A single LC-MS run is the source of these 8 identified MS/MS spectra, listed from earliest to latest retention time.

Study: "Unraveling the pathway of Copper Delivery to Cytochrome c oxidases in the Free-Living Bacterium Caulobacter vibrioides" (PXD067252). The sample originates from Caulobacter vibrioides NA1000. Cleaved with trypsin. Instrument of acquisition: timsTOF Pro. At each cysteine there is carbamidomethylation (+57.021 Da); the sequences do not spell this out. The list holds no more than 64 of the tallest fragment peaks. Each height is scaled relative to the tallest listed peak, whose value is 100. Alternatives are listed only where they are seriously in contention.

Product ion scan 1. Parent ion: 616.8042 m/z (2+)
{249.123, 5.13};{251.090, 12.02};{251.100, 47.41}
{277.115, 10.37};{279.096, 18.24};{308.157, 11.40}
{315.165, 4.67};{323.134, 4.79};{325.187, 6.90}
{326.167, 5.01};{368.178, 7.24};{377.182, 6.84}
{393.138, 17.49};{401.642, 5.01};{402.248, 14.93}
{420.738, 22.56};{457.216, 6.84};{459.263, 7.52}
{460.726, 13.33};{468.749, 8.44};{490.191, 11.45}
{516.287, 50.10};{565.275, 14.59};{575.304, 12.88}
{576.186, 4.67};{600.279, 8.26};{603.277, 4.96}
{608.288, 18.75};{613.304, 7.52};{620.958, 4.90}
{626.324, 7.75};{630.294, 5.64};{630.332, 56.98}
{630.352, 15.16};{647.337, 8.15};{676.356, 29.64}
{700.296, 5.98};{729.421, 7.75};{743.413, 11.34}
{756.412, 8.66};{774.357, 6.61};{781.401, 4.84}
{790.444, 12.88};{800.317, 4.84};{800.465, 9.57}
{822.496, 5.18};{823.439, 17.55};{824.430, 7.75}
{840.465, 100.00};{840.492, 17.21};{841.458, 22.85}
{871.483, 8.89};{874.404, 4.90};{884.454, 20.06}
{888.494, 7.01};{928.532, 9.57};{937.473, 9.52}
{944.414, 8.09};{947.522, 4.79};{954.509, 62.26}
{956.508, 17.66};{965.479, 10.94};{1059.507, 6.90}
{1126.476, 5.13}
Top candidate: DYNPLNGGVQR [99%]
Explained intensity: 54% | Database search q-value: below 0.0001 | Protein: Biofilm formation and stress response factor BsmA (CCNA_03153, A0A0H3CAW2) | Order not shown by the fragments: D1-Y2, V9-R11
Annotated peaks:
a2 251.100
b2 279.096
internal NPL 325.187
b3 393.138
y3 402.248
y8(2+) 420.738
y4 459.263
b4 490.191
y5 516.287
b5 603.277
precursor-17(2+) 608.288
y6-17 613.304
y6 630.332
b6-17 700.296
y7 743.413
y8-17 823.439
y8 840.465
y9-17 937.473
y9 954.509

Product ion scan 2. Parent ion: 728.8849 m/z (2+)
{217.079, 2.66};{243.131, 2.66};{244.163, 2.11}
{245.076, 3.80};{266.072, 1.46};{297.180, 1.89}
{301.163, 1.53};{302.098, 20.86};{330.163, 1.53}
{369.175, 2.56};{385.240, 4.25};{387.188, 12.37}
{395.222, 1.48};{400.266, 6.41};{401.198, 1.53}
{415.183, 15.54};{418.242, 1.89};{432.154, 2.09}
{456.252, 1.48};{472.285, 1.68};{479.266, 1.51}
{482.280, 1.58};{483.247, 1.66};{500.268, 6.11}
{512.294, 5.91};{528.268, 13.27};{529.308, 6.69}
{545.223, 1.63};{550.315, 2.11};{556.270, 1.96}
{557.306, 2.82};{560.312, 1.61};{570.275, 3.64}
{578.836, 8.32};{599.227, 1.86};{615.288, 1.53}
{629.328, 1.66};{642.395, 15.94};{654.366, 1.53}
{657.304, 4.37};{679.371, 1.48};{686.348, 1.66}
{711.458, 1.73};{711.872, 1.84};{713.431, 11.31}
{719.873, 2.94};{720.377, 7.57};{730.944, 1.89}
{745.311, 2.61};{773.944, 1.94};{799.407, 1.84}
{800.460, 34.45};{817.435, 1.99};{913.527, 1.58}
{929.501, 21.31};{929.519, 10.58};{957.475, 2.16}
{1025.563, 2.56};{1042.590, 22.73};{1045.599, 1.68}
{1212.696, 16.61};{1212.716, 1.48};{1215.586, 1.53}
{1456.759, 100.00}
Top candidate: DEGLLESALERPK [99%]
Explained intensity: 77% | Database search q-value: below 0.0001 | Protein: Death on curing toxin protein doc (doc, A0A0H3CDD2) | Order not shown by the fragments: D1-E2, P12-K13
Annotated peaks:
a2 217.079
y2 244.163
b2 245.076
b3 302.098
internal LES 330.163
a4 387.188
y3 400.266
b4 415.183
y8-18(2+) 456.252
a5 500.268
b5 528.268
y4 529.308
y5 642.395
b6 657.304
y6 713.431
precursor-18(2+) 719.873
precursor-17(2+) 720.377
y7 800.460
y8 929.501
y9-17 1025.563
y9 1042.590
y11 1212.696
precursor 1456.759

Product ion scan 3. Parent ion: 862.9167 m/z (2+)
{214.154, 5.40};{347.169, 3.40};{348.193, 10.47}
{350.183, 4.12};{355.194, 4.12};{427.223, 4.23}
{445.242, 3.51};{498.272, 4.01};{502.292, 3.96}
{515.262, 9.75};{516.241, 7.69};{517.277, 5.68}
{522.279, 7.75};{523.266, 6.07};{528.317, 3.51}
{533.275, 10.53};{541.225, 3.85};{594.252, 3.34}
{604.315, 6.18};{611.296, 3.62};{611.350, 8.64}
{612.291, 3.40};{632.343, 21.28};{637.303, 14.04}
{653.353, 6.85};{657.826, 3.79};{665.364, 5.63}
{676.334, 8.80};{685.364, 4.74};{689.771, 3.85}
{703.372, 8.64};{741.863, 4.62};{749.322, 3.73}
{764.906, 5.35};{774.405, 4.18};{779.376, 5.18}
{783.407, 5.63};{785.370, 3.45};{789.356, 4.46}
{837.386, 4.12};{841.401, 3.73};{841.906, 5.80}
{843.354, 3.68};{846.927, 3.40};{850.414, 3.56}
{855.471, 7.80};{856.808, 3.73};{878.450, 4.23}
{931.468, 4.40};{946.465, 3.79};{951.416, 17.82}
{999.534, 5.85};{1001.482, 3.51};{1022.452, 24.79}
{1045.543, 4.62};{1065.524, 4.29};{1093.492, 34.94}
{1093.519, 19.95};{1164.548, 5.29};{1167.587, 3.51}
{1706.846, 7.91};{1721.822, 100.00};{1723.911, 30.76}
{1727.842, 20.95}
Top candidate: TFVGQVAAGDAADEAFR [90%]
Explained intensity: 31% | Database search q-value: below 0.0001 | Protein: Secreted protein (CCNA_00391, A0A0H3C573) | Order not shown by the fragments: T1-V3, G4-Q5, G9-D10, D13-R17
Annotated peaks:
b3 348.193
b5-18 515.262
b5-17 516.241
b5 533.275
b6 632.343
y5 637.303
b7-18 685.364
b7 703.372
b8 774.405
y7 779.376
b10 946.465
y9 951.416
y10 1022.452
y11 1093.492

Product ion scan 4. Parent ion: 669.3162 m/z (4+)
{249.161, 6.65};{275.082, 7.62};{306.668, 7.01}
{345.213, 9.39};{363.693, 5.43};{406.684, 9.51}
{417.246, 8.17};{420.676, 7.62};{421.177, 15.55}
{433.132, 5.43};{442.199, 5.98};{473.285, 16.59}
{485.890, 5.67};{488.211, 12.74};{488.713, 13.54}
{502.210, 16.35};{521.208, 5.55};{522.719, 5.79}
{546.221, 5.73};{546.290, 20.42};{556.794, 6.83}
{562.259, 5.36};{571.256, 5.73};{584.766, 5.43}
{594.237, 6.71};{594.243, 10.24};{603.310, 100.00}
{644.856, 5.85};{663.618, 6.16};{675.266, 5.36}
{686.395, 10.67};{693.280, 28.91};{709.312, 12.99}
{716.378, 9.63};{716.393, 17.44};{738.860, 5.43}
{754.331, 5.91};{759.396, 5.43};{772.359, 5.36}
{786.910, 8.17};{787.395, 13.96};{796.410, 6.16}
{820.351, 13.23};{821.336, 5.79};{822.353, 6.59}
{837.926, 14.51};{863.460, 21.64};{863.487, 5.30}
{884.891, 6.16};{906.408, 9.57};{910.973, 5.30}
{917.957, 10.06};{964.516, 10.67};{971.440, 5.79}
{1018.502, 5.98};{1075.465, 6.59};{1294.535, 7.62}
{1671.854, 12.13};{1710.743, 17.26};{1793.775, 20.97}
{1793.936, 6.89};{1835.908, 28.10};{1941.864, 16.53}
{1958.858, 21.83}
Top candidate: MHTDHAFYVGGTHANATFLGELER [90%]
Explained intensity: 48% | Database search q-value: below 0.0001 | Protein: Dihydroorotase (CCNA_00392, A0A0H3C5S1) | Order not shown by the fragments: M1-A6, V9-N15, L22-R24
Annotated peaks:
y3 417.246
b7(2+) 420.676
b8(2+) 502.210
y4 546.290
b10-18(2+) 571.256
y5 603.310
b6-18 675.266
b6 693.280
y6 716.393
b14-18(2+) 754.331
b15(2+) 820.351
y7 863.460
b17(2+) 906.408
y17(2+) 917.957
y8 964.516
y16 1671.854
b16 1710.743
b17-18 1793.775
b18 1958.858

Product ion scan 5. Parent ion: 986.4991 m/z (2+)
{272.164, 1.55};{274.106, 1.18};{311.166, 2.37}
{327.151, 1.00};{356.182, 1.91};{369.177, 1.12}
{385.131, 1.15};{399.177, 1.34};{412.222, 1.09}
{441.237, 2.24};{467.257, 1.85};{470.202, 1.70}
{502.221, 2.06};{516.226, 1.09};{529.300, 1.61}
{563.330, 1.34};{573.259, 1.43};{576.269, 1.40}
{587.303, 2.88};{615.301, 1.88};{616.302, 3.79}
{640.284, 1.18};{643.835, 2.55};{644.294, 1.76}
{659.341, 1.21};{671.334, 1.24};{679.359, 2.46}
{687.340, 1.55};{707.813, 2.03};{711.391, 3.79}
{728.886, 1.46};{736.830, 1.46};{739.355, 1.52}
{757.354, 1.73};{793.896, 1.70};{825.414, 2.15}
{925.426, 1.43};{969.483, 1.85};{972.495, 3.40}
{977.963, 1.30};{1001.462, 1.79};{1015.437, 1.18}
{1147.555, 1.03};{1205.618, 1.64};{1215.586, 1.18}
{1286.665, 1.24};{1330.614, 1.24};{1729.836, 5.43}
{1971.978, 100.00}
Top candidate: LESGEVAADKFDFQFLR [90%]
Explained intensity: 70% | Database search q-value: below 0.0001 | Protein: Conserved hypothetical membrane protein (CCNA_03532, A0A0H3CDJ6) | Order not shown by the fragments: L1-E2, S3-E5, A8-K10, D12-F13, Q14-R17
Annotated peaks:
b4-18 369.177
b5 516.226
y4 563.330
a6 587.303
b6 615.301
y10(2+) 643.835
y11(2+) 679.359
y12(2+) 728.886
b8-18 739.355
y6 825.414
y7 972.495
precursor-17(2+) 977.963
b11 1147.555
y10 1286.665
y15 1729.836
precursor 1971.978

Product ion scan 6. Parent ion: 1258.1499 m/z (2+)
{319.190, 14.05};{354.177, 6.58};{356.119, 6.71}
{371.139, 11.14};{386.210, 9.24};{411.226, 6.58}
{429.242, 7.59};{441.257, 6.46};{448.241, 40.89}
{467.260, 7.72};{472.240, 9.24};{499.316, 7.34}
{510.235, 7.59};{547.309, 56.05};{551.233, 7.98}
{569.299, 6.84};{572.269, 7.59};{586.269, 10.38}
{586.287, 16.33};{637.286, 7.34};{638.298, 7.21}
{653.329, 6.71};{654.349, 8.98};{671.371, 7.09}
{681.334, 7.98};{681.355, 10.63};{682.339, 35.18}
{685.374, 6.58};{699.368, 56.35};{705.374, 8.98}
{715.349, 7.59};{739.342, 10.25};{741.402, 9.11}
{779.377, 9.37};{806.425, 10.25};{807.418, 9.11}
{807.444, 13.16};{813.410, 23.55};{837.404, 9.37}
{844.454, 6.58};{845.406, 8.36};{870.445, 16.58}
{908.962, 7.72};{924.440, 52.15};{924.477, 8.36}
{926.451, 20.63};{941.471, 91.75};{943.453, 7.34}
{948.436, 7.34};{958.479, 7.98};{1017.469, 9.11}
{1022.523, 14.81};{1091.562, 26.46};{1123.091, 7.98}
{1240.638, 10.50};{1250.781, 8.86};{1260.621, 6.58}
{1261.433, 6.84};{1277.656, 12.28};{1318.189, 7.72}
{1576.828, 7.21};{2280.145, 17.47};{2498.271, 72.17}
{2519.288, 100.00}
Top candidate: GDVLSNINGAPVTSVADVTSAVETAK [90%]
Explained intensity: 49% | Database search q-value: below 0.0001 | Protein: DegP/HtrA-family serine protease (CCNA_02846, A0A0H3CA51) | Order not shown by the fragments: G1-S5, G9-A10, P11-T13, S14-V15, A16-V18, S20-A21, E23-K26
Annotated peaks:
y4 448.241
b5 472.240
y5 547.309
b6 586.287
a7 671.371
y14-17(2+) 681.334
b7-18 681.355
b7-17 682.339
b7 699.368
y7 705.374
y8 806.425
b8 813.410
y19(2+) 908.962
b10-17 924.440
b10 941.471
y21(2+) 1022.523
y11 1091.562
y13-17 1260.621
y13 1277.656
b24-18 2280.145

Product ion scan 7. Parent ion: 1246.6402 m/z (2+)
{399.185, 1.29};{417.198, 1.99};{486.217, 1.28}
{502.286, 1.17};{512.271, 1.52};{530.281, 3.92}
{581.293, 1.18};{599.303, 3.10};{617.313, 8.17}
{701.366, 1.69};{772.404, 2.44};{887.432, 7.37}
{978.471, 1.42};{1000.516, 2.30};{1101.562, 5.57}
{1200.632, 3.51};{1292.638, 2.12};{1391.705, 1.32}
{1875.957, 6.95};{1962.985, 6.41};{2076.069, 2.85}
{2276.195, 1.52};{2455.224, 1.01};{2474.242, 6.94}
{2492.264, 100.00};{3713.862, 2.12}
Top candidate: TDSLLSPYTSNIVTLDANNNIAR [99%]
Explained intensity: 93% | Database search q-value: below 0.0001 | Protein: TonB-dependent receptor (CCNA_03248, A0A0H3CB68) | Order not shown by the fragments: T1-D2, S3-L4, P7-T9, S10-I12, N18-R23
Annotated peaks:
b4-18 399.185
b4 417.198
a5 502.286
b5-18 512.271
b5 530.281
b6-18 599.303
b6 617.313
y6 701.366
y7 772.404
y8 887.432
b9 978.471
y9 1000.516
y10 1101.562
y11 1200.632
b12 1292.638
b13 1391.705
y17 1875.957
y18 1962.985
y19 2076.069
y21 2276.195
precursor 2492.264

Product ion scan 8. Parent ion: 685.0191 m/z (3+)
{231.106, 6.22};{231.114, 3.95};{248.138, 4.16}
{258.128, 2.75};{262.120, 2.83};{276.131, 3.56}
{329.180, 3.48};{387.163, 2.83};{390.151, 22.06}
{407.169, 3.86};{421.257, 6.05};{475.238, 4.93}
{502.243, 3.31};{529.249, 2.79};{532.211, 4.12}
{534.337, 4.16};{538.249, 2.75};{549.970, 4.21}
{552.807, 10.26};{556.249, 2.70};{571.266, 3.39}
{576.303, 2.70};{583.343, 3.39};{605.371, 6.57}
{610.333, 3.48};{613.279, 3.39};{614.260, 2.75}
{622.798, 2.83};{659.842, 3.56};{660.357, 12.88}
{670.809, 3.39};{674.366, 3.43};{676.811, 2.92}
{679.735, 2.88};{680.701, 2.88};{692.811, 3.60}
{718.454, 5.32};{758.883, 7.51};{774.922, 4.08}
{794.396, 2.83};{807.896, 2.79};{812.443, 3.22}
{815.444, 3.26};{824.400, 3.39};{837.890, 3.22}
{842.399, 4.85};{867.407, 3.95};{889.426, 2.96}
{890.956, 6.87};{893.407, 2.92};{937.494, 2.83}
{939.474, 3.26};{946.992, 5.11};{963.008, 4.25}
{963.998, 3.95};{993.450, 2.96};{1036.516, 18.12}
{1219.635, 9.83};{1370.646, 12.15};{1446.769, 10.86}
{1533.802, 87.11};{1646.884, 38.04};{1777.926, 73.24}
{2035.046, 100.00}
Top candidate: QFMLSQVDRDDLALFVR [99%]
Explained intensity: 54% | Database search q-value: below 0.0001 | Protein: Flagellar biosynthetic protein FliP (fliP, Q45980) | Order not shown by the fragments: Q6-V7, R9-D11, F15-R17
Annotated peaks:
a2 248.138
b2-18 258.128
b2 276.131
internal LSQ 329.180
internal DRD 387.163
b3-17 390.151
b3 407.169
y3 421.257
b4-18 502.243
y4 534.337
y9(2+) 552.807
y5 605.371
y10(2+) 610.333
y6 718.454
y13-17(2+) 758.883
b14-18(2+) 807.896
y14-17(2+) 815.444
y16(2+) 963.008
y10 1219.635
y12 1446.769
y13 1533.802
y14 1646.884
y15 1777.926